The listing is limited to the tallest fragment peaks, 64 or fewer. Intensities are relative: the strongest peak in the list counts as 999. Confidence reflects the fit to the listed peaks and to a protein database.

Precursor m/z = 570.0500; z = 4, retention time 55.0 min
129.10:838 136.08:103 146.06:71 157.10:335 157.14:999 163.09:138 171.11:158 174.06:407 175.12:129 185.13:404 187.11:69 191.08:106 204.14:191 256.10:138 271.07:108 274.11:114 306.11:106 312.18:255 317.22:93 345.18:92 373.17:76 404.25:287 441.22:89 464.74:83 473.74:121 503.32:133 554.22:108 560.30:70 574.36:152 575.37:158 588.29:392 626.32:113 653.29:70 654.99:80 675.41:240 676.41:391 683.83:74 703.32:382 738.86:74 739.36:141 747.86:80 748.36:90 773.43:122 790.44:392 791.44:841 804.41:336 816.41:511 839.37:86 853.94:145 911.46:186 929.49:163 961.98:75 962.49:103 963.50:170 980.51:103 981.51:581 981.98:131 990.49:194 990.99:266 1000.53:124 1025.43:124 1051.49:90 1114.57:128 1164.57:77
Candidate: AIIGTDVLQDHNAILDFEHR
Match probability: 99%
Runners-up: none in contention
Modifications: none | Molecular formula: C100H157N29O32 | Monoisotopic mass: 2276.1549 Da | Precursor error: +7.0 ppm | Explained intensity: 45% | Bond coverage: 18 of 19 | Species: Homo sapiens | Measured neutral mass: 2276.171 Da | Stretches of unproven order: A1-I2
Assigned peaks:
a2 157.14
y1 175.12
b2 185.13
internal-GTD-H2O 256.10
internal-GTD 274.11
y2 312.18
internal-GTDV 373.17
y3 441.22
y4 588.29
y10(2+) 626.32
y11(2+) 683.83
y5 703.32
y12-H2O(2+) 738.86
y12-NH3(2+) 739.36
y12(2+) 747.86
y12(2+)+i 748.36
y13(2+) 804.41
y6 816.41
y14(2+) 853.94
y15(2+) 911.46
y7 929.49
y16(2+) 961.98
y16(2+)+i 962.49
y17-NH3(2+) 981.98
y17(2+) 990.49
y17(2+)+i 990.99
y8 1000.53
y9 1114.57

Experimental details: Species sampled: Homo sapiens. Note that fragmentation was by HCD.